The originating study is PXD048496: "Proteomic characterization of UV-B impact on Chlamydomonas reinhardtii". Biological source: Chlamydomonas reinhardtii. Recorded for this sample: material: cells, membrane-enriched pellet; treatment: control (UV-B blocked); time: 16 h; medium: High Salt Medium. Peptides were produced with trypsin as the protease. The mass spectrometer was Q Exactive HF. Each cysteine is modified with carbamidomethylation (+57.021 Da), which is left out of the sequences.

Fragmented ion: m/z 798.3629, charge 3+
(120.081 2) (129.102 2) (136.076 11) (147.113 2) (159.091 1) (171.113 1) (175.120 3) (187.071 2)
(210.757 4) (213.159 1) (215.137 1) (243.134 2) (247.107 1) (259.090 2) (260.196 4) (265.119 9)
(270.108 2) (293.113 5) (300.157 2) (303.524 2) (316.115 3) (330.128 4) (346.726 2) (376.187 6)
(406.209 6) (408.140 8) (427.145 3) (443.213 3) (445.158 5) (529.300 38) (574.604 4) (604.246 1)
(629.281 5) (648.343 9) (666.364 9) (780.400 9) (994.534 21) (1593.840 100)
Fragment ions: 147.113 [y1], 260.196 [y2], 529.300 [y5], 666.364 [y6], 994.534 [y10], 293.113 [b2], 408.140 [b3], 129.102 [y1-H2O], 648.343 [y6-H2O], 265.119 [a2], 270.108 [int(PGD)], 316.115 [int(EDA)], 330.128 [int(AEE)], 443.213 [int(AEEL)], 445.158 [int(EDAE)], 136.076 [imm. Y]
Proposed peptide: YEDAEELAADYESGALHPGDLK
Assignment confidence: strong, 90%
Molecular formula: C104H153N25O40
Mass error: -1.6 ppm
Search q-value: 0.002
Source protein: tyrosine--tRNA ligase (CHLRE_03g145727v5, A0A2K3DVA7)
Residues: 329-350
Measured neutral mass: 2392.067 Da